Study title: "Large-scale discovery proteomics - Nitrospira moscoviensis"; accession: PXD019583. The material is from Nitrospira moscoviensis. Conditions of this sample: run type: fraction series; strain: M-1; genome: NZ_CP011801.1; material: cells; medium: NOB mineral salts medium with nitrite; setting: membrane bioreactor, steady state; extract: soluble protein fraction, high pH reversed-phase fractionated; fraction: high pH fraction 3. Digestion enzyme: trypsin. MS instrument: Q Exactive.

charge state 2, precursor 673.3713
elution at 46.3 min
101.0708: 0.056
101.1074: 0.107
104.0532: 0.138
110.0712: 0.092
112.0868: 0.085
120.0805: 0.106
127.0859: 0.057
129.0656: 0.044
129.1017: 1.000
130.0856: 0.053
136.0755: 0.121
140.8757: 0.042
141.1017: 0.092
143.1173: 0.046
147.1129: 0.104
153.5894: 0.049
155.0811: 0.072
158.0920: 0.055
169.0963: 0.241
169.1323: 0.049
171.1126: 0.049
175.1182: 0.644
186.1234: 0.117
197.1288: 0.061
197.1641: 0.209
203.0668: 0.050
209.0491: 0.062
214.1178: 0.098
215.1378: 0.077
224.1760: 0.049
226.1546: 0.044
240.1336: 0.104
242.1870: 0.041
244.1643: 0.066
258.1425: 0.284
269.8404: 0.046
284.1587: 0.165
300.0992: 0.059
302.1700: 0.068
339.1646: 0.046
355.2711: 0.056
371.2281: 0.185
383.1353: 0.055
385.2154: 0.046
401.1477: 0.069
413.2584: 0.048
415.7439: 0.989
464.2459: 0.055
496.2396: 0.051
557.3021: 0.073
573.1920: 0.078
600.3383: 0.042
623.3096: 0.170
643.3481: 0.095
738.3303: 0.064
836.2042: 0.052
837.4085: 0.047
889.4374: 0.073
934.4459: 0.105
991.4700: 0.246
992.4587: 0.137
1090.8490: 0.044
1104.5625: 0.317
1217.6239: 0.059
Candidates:
#1 KILGPVDAVYDR: 0.90
Chemical formula: C61H100N16O18
Calculated mass: 1344.7402 Da
Precursor error: -9.0 ppm
Bonds covered: 8 of 11
Protein's organism: Nitrospira moscoviensis
Measured neutral mass: 1344.728 Da
Annotated peaks: 101.1074 [a1] | 112.0868 [imm. R-17] | 136.0755 [imm. Y] | 158.0920 [y1-17] | 175.1182 [y1] | 224.1760 [b2-18] | 242.1870 [b2] | 355.2711 [b3] | 496.2396 [y9^2+] | 623.3096 [y5] | 738.3303 [y6] | 837.4085 [y7] | 934.4459 [y8] | 991.4700 [y9] | 1104.5625 [y10] | 1217.6239 [y11]